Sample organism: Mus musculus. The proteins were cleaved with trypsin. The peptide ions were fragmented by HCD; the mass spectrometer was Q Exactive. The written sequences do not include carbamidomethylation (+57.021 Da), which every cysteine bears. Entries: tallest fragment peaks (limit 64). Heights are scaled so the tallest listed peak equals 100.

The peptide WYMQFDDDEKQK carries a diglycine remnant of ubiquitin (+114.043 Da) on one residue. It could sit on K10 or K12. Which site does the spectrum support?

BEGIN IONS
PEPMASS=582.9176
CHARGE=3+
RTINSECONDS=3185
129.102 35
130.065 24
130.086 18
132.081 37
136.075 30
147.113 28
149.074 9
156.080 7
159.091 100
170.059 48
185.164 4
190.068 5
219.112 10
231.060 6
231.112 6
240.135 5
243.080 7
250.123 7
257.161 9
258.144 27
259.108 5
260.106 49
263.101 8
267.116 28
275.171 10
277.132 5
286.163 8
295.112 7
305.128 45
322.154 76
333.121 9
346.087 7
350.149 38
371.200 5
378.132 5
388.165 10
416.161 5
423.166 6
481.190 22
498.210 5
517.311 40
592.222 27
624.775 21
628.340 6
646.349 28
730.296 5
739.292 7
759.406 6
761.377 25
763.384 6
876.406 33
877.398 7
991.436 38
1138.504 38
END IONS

When tested against y1+ at 147.113 and y2+ at 275.171, the placement at K10 holds and the placement at K12 does not. The answer is K10, corresponding to WYMQFDDDEK[+114.0429]QK.

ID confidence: 99%
Annotation: 129.10 is y1-H2O+, 130.09 is y1-NH3+, 136.08 is immonium Y, 147.11 is y1+, 159.09 is immonium W, 231.06 is int(DD), 257.16 is y2-H2O+, 258.14 is y2-NH3+, 260.11 is int(MQ), 263.10 is int(FD), 267.12 is int(YM-CO), 275.17 is y2+, 295.11 is int(YM), 322.15 is a2+, 346.09 is int(DDD), 350.15 is b2+, 371.20 is int(K[+114.0429]Q), 378.13 is int(FDD), 423.17 is int(YMQ), 481.19 is b3+, 517.31 is y3+, 592.22 is b4-NH3+, 624.78 is y9-H2O++, 628.34 is y4-H2O+, 646.35 is y4+, 739.29 is b5-NH3+, 761.38 is y5+, 876.41 is y6+, 991.44 is y7+, 1138.50 is y8+